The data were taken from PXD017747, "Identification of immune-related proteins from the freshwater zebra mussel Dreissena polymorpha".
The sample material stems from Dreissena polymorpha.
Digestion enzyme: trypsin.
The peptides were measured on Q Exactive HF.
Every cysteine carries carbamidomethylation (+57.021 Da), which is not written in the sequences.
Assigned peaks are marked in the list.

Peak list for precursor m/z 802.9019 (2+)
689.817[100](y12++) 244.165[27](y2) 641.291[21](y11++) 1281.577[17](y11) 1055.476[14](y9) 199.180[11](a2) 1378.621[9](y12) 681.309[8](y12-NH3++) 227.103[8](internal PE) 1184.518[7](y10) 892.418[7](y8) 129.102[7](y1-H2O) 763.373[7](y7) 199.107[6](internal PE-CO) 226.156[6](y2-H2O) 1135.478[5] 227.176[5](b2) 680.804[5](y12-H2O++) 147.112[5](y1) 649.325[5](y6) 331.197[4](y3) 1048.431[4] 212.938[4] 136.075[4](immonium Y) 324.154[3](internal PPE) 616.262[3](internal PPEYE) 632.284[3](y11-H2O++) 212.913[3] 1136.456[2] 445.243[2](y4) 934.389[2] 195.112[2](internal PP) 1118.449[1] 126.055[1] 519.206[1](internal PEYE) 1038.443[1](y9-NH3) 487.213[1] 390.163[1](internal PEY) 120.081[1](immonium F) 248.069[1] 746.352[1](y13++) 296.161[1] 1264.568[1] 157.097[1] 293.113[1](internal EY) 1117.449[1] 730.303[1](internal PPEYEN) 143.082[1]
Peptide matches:
1) LLPPEYENGFNSPK, 99%
Modifications: none | Calculated monoisotopic mass: 1603.7882 Da | Precursor mass error: +0.6 ppm | Matched intensity: 91% | Bond coverage: 12 of 13 | Order not fixed by the main ion series: G9-F10